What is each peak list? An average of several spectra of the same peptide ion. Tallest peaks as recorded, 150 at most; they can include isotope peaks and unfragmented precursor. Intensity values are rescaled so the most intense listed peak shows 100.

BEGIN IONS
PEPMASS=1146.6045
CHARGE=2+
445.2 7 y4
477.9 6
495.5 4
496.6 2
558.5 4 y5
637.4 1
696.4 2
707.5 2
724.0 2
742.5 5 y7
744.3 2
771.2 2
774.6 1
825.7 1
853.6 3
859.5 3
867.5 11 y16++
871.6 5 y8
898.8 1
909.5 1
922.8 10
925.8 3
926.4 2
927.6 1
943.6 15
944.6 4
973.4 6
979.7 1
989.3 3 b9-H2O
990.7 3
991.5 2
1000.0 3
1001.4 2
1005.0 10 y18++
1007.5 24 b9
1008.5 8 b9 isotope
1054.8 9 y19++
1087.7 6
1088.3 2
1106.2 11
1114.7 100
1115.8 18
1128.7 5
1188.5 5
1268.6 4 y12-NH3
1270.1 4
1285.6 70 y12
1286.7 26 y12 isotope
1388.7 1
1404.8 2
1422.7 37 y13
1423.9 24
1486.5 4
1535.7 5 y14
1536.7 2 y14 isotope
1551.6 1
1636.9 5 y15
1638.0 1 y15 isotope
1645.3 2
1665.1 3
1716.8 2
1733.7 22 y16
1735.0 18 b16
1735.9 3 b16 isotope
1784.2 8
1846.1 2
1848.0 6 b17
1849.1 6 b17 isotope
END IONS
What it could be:
1. LAVM[+15.9949]QPTLHPTSEELAIGNVR (confidence 0.99)
Formula: C99H166N28O32S
Bonds covered: 11 of 20
From protein: Small COPII coat GTPase sar1 (sar1, Q01475)
Location: 45-65
Taxon: Schizosaccharomyces pombe
Residues whose order the peaks leave open: L1-A2, M4-Q5, P10-E13, L15-A16, G18-R21

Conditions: Organism(s): Schizosaccharomyces pombe. Fragmentation by CID. Low-resolution MS/MS; allow 0.5 m/z on fragment masses.